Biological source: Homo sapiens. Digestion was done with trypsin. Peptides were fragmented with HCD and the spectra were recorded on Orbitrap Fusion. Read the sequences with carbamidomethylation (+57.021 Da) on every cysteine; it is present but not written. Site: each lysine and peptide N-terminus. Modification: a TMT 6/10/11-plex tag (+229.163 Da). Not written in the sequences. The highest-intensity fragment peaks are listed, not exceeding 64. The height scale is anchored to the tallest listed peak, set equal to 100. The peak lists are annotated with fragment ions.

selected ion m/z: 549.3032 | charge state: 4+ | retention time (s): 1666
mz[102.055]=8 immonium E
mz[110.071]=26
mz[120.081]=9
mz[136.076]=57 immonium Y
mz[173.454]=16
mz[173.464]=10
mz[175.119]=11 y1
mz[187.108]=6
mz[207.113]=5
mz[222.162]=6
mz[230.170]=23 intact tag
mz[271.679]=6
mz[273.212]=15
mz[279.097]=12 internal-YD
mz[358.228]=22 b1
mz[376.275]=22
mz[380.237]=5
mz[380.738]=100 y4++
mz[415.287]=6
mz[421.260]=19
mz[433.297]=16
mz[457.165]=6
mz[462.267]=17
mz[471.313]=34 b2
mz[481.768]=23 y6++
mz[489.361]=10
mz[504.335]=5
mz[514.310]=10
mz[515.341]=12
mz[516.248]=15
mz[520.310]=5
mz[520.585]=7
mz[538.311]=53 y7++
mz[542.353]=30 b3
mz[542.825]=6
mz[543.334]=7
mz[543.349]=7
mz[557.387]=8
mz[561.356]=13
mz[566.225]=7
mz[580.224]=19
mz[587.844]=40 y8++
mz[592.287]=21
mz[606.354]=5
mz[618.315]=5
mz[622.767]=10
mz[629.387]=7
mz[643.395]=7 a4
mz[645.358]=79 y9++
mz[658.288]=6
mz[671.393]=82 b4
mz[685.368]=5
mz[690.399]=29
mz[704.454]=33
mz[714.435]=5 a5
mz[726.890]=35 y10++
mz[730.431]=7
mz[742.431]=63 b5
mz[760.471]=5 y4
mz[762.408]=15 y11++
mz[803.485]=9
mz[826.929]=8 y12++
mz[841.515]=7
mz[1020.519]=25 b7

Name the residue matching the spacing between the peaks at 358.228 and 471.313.
Peak-to-peak difference 113.085; matches leucine or isoleucine (L/I), residue mass 113.084.

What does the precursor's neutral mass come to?
2193.184 Da, calculated as (m/z − 1.00728) × 4.

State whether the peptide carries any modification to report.
No, none.

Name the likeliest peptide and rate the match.
QIAEAYDVLSDPMKR (very strong, 99%)
Likely also present: LTLFHIEQGK (3+, m/z 548.67): y1 at 376.275, y2 at 433.297, b3 at 557.387, y3 at 561.356, y4 at 690.399, b4 at 704.454, y5 at 803.485, b5 at 841.515